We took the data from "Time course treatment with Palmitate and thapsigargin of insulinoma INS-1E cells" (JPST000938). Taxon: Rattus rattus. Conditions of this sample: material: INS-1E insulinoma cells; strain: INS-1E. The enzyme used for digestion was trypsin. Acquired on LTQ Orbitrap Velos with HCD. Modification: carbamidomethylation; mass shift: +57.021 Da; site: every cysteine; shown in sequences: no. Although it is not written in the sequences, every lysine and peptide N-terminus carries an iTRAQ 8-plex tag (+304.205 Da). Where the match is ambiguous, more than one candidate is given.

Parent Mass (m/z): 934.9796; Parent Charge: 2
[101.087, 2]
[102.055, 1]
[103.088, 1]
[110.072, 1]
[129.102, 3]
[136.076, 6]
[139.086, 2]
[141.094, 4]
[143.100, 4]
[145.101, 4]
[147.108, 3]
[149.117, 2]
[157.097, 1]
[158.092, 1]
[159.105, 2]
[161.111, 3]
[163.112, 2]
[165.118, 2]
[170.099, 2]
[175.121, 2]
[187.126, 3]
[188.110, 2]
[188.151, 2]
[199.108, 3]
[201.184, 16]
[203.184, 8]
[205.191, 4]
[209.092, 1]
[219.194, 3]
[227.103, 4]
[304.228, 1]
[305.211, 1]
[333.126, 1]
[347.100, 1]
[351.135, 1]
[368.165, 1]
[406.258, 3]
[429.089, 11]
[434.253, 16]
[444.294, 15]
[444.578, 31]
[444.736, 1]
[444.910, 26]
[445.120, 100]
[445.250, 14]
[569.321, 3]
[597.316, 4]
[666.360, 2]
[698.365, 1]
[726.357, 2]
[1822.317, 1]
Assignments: no assignments
Proposed sequence: unknown
Precursor neutral mass: 1867.945 Da